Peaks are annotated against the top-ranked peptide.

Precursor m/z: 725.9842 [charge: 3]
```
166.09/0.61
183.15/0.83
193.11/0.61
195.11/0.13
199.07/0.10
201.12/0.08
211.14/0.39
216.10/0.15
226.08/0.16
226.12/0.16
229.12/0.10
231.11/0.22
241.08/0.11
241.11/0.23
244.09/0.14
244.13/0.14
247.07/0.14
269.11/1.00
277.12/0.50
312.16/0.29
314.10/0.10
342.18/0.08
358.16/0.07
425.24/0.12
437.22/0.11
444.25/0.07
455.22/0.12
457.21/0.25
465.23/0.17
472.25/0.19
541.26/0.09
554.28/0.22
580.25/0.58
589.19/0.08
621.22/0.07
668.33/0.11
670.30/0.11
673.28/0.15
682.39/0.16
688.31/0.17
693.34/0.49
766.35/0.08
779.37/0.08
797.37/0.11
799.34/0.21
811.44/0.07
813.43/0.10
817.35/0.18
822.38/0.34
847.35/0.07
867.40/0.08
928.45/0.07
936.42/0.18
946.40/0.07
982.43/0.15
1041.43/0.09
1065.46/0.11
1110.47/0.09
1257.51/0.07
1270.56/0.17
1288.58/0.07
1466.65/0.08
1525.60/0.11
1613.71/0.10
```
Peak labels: 166.09 = y1, 766.35 = y6, 867.40 = y7, 982.43 = y8, 269.11 = b2, 465.23 = b4, 580.25 = b5, 693.34 = b6, 822.38 = b7, 936.42 = b8, 1065.46 = b9, 1525.60 = b13, 277.12 = y2-H2O, 847.35 = y14-H2O++, 241.11 = a2, 312.16 = int. PVD, 358.16 = int. DLE, 425.24 = int. PVDL, 444.25 = int. TDKV, 554.28 = int. PVDLE, 668.33 = int. PVDLEN
Call: HMPVDLENEEDTDKVEEF, near certain, 99%
Formula: C92H138N22O37S | Theoretical neutral mass: 2174.9314 Da | Error: -0.3 ppm | Backbone bonds with an ion: 12 of 17 | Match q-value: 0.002 | Protein match: FACT complex subunit ssrp1-B (hmg-3, O01683) | Protein positions: 165-182 | Species: Caenorhabditis elegans | Precursor neutral mass: 2174.931 Da | Stretches of unproven order: H1-M2, P3-V4, K14-E17

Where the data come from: Source organism: Caenorhabditis elegans. The sample: strain: syp-4::ha(ie29); gfp::cosa-1(meIs8); genotype: HA-tagged SYP-4, GFP-tagged COSA-1; material: meiotic nuclei from germline; time: young adult (48 hours after L1); medium: peptone-enriched nematode growth medium with E. coli OP50; treatment: bait: anti-HA antibody (SYP-4::HA); extract: anti-HA immunoprecipitation, in-gel digestion. Proteins were subjected to digestion with chymotrypsin.